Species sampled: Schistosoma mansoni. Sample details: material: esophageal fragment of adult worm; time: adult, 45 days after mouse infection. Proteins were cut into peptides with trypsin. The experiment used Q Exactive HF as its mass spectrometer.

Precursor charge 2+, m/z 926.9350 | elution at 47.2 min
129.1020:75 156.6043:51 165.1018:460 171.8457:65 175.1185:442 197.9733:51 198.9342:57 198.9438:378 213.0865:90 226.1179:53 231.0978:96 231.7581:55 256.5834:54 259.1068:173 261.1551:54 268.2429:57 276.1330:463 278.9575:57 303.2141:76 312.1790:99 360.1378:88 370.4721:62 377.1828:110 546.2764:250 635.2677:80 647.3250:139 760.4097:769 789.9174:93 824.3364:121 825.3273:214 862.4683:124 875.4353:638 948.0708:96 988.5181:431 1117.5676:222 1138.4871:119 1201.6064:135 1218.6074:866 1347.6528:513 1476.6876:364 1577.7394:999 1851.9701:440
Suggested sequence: FQTEETELDLTYAHR
Estimated probability: 99%
Mods: none
Theoretical neutral mass: 1851.8639 Da
Intensity explained: 70%
Bond coverage: 12 of 14
Organism: Schistosoma mansoni
Precursor neutral mass: 1851.855 Da
Order taken from the database: F1-Q2, Y12-A13
Ions assigned: y(13) at 1577.7394; y(10) at 1218.6074; y(6) at 760.4097; y(7) at 875.4353; y(11) at 1347.6528; b(2) at 276.1330; y(1) at 175.1185; y(8) at 988.5181; y(12) at 1476.6876; y(4) at 546.2764; y(9) at 1117.5676; b(2)-NH3 at 259.1068; y(5) at 647.3250; b(3) at 377.1828; y(2) at 312.1790; int TE at 231.0978; int TE-H2O at 213.0865; int TEE at 360.1378; b(5) at 635.2677